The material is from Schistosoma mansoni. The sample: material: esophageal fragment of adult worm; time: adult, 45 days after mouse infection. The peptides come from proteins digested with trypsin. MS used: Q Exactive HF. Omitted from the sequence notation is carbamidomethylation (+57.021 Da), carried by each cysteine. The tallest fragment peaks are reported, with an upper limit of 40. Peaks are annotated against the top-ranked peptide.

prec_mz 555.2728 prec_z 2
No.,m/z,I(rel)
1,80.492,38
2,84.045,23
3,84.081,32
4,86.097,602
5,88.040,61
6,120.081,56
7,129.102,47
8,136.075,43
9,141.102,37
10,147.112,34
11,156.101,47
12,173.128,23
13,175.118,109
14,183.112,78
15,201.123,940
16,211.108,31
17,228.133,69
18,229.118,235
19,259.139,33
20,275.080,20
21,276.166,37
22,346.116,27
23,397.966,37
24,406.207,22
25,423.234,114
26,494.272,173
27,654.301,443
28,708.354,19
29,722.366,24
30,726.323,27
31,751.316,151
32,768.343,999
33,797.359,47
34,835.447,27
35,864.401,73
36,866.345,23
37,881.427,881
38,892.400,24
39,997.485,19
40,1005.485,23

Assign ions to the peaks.
175.12: y_1+ +R, 276.17: y_2+ +T, 423.23: y_3+ +F, 494.27: y_4+ +A, 654.30: y_5+ +C, 768.34: y_6+ +N, 881.43: y_7+ +L, 229.12: b_2+ +DI, 259.14: y_2-NH3+, 406.21: y_3-NH3+, 751.32: y_6-NH3+, 864.40: y_7-NH3+, 211.11: b_2-H2O+, 88.04: a_1+, 201.12: a_2+, 228.13: int. LN, 275.08: int. NC, 346.12: int. NCA, 86.10: Imm-L/I, 120.08: Imm-F

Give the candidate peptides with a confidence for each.
DILNCAFTR
ID confidence: 0.99
Lower-ranked matches: none in contention

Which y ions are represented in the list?
y1, y2, y3, y4, y5, y6 and y7.

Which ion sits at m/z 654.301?
The annotation at m/z 654.301 is y_5+, which stands for the last 5 residues (CAFTR), charge 1+.

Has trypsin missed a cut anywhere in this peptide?
No site was missed.

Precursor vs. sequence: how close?
Taking 555.2740 as the calculated m/z, the error equals -2.2 ppm.